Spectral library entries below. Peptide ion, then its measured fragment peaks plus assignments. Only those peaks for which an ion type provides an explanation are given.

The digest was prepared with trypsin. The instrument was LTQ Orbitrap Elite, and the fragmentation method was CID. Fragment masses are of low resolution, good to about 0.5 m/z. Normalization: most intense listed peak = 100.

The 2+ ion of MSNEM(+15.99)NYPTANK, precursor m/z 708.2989
261.0 | 7.9 = y2
332.2 | 4.6 = y3
433.2 | 8.6 = y4
462.0 | 6.0 = b4
530.3 | 100.0 = y5
531.3 | 8.0 = y5 isotope
609.2 | 4.3 = b5
676.3 | 64.2 = y6-NH3
693.4 | 13.5 = y6
699.6 | 26.6 = precursor-H2O 2+
807.4 | 10.6 = y7
858.3 | 4.7 = a7
869.3 | 24.2 = b7-NH3
870.3 | 8.1 = b7-NH3 isotope
886.3 | 42.1 = b7
887.3 | 6.8 = b7 isotope
937.5 | 5.6 = y8-NH3
954.5 | 11.8 = y8
1083.4 | 22.2 = y9
1155.3 | 7.2 = b10
1197.5 | 11.8 = y10
Match probability: 99%

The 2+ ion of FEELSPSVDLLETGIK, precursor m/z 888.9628
406.2 | 9.6 = b3
407.2 | 1.4 = b3 isotope
418.3 | 3.7 = y4
491.3 | 4.0 = a4
519.3 | 3.7 = b4
547.3 | 2.4 = y5
578.3 | 2.9 = a5
588.3 | 11.5 = b5-H2O
589.4 | 1.8 = b5-H2O isotope
606.3 | 13.9 = b5
607.4 | 2.1 = b5 isotope
660.5 | 3.1 = y6
773.6 | 3.0 = y7
871.3 | 9.9 = b8-H2O
987.6 | 2.6 = y9
988.6 | 1.3 = y9 isotope
1074.6 | 3.4 = y10
1075.5 | 2.5 = y10 isotope
1153.8 | 2.3 = y11-H2O
1171.7 | 100.0 = y11
1172.7 | 48.1 = y11 isotope
1258.7 | 39.4 = y12
1259.7 | 19.8 = y12 isotope
1359.7 | 1.6 = b12
1371.8 | 5.4 = y13
1372.9 | 3.7 = y13 isotope
Match probability: 99%